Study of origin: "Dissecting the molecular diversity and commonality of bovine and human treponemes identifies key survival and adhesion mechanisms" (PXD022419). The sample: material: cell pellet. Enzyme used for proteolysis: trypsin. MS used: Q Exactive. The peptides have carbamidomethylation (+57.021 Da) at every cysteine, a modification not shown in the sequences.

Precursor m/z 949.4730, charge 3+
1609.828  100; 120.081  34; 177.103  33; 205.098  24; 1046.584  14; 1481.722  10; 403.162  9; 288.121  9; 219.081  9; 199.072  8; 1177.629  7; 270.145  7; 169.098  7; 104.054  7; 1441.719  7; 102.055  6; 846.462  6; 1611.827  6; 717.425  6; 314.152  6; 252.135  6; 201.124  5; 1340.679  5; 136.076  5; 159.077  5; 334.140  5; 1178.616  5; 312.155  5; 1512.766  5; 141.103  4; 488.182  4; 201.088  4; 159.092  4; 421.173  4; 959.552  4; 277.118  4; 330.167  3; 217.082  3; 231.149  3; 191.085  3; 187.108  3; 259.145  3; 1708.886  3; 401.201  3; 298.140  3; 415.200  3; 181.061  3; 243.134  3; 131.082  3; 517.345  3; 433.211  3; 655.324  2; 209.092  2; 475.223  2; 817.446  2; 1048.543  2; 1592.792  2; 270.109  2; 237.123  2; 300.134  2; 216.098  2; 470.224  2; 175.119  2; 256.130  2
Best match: GFESVSAEISMVPATYMSLEAETIRK - 0.99
Modifications: none
Molecular formula: C124H200N30O42S2
Precursor error: +3.3 ppm
Explained intensity: 85%
Protein match: Probable transcriptional regulatory protein HMPREF9195_01313 (HMPREF9195_01313, A0AA87TEU5)
Location: 191-216
Measured neutral mass: 2845.397 Da
Fragment matches: 102.055 is immonium E, 104.054 is immonium M, 120.081 is immonium F, 131.082 is internal SA-CO, 136.076 is immonium Y, 141.103 is internal PA-CO, 159.077 is internal SA, 169.098 is internal PA, 177.103 is a2, 187.108 is internal SV, 191.085 is internal SM-CO, 199.072 is internal ES-H2O, 201.088 is internal AE, 201.124 is internal IS, 205.098 is b2, 217.082 is internal ES, 219.081 is internal SM, 243.134 is internal EI, 252.135 is internal PAT-H2O, 270.109 is internal SAE-H2O, 270.145 is internal PAT, 277.118 is internal FE, 288.121 is internal SAE, 312.155 is internal EIS-H2O, 330.167 is internal EIS, 334.140 is b3, 401.201 is internal SAEI, 403.162 is b4-H2O, 415.200 is internal SMVP, 421.173 is b4, 433.211 is internal PATY, 517.345 is y4, 717.425 is y6, 846.462 is y7, 959.552 is y8, 1046.584 is y9, 1177.629 is y10, 1340.679 is y11, 1441.719 is y12, 1512.766 is y13, 1592.792 is y14-NH3, 1609.828 is y14, 1708.886 is y15